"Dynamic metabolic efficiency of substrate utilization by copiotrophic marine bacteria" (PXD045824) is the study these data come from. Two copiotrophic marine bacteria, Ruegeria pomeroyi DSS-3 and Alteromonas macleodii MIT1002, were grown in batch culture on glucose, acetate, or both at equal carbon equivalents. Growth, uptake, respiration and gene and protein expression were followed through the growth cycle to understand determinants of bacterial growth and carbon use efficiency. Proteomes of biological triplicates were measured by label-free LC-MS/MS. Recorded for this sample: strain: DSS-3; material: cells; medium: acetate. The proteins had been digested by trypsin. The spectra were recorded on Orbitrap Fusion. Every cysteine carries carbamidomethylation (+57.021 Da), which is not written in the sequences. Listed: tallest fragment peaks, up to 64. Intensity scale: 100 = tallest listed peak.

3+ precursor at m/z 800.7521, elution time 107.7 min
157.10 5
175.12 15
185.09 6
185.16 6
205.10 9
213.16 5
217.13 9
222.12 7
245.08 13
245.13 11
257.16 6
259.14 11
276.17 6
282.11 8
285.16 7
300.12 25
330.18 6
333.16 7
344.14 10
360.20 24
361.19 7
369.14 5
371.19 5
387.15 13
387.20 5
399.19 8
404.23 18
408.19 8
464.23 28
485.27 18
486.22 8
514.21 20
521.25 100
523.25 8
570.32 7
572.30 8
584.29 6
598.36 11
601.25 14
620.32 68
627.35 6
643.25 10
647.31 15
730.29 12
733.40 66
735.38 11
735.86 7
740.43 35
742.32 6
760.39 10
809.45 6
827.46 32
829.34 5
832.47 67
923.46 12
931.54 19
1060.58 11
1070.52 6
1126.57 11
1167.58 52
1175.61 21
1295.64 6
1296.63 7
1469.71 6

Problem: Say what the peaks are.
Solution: y1+ +R 175.12; y2+ +T 276.17; y4+ +GM 464.23; y5+ +G 521.25; y6+ +V 620.32; y7+ +L 733.40; y8+ +V 832.47; y9+ +V 931.54; y10+ +E 1060.58; y11+ +D 1175.61; b6+ 570.32; b7+ +G 627.35; b8+ +I 740.43; b9+ +S 827.46; b12+ +PSD 1126.57; b15+ +VDE 1469.71; y2-NH3+ 259.14; b9-H2O+ 809.45; SP internal 185.09; VL-CO internal 185.16; VL internal 213.16; DE internal 245.08; PSD-H2O internal 282.11; PSD internal 300.12; VDE internal 344.14; SPSD internal 387.15; PSDV internal 399.19; PSDVD internal 514.21; PSDVDE internal 643.25

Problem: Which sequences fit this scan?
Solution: AALKDAGISPSDVDEVVLVGGMTR (secure, 99%)
Looks chimeric with: GVFGAPFYITADGQR (2+), giving b2+ 157.10; y3+ 360.20; y6+ 647.31; y7+ 760.39; y8+ 923.46; y9+ 1070.52; y10+ 1167.58; y12+ 1295.64